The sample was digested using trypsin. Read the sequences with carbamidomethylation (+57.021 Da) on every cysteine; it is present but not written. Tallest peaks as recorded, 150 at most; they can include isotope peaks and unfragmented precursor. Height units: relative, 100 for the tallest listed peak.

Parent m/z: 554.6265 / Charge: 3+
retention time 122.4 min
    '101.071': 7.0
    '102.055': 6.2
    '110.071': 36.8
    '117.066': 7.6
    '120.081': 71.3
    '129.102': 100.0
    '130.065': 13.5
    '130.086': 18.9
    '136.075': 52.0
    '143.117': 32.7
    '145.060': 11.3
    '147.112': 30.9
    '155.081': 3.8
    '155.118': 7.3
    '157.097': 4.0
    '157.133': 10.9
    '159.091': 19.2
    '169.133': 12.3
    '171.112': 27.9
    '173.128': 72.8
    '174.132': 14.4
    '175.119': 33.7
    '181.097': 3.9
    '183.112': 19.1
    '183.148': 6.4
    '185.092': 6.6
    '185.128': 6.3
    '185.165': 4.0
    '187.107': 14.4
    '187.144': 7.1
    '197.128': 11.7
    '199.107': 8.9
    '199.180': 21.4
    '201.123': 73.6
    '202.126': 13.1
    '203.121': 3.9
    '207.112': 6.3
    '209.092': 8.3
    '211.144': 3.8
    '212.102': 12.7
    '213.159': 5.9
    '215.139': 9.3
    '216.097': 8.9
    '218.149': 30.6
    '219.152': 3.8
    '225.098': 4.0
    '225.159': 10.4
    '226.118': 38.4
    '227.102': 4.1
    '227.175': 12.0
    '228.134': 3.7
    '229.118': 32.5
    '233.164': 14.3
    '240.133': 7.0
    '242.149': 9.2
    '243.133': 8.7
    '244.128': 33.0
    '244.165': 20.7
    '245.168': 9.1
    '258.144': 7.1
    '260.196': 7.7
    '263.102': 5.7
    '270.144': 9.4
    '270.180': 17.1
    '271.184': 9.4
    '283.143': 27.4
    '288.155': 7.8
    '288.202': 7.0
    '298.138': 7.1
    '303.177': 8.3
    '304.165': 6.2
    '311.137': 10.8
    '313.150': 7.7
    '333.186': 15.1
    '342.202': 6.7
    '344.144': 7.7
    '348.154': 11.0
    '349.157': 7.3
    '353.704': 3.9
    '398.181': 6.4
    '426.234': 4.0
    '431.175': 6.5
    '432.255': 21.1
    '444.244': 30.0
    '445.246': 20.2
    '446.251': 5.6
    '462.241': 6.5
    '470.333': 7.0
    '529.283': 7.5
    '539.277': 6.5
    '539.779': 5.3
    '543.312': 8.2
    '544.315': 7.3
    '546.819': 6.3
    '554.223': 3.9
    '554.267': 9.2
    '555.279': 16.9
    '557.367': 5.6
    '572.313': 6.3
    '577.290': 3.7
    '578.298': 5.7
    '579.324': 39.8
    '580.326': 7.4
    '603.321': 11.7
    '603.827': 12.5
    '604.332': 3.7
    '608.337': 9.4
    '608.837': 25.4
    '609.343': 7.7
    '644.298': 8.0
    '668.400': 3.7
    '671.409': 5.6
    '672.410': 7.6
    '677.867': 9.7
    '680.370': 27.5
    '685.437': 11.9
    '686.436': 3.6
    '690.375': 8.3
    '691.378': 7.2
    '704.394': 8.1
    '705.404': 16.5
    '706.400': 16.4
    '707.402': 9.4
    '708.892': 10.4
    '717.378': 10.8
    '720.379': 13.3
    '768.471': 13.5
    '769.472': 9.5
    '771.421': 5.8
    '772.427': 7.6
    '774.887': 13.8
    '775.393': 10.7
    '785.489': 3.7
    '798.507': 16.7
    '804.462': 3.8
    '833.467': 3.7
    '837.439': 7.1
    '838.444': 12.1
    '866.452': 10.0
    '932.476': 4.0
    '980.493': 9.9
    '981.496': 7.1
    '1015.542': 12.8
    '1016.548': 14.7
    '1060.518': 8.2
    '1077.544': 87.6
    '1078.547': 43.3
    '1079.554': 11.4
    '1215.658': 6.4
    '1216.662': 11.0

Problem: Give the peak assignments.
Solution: [(175.119, "y(1) +R"), (333.186, "y(3) +AS"), (432.255, "y(4) +V"), (579.324, "y(5) +F"), (680.370, "y(6) +T"), (866.452, "y(7) +W"), (980.493, "y(8) +N"), (1077.544, "y(9) +P"), (539.277, "y(9)++"), (603.321, "y(10)++ +K"), (717.378, "y(12)++ +ID"), (774.887, "y(13)++ +D"), (229.118, "b(2) +ID"), (342.202, "b(3) +I"), (1060.518, "y(9)-NH3"), (201.123, "a(2)"), (240.133, "int(VAS-H2O)"), (258.144, "int(VAS)"), (344.144, "int(DID)"), (398.181, "int(PNW)"), (120.081, "imm F"), (159.091, "imm W"), (202.126, "a(2) isotope"), (539.779, "y(9)++ isotope"), (580.326, "y(5) isotope"), (603.827, "y(10)++ isotope"), (604.332, "y(10)++ 2nd isotope"), (775.393, "y(13)++ isotope"), (981.496, "y(8) isotope"), (1078.547, "y(9) isotope"), (1079.554, "y(9) 2nd isotope")]

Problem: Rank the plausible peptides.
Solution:
  IDIDKPNWTFVASR: 99%

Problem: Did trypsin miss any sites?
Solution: There are none.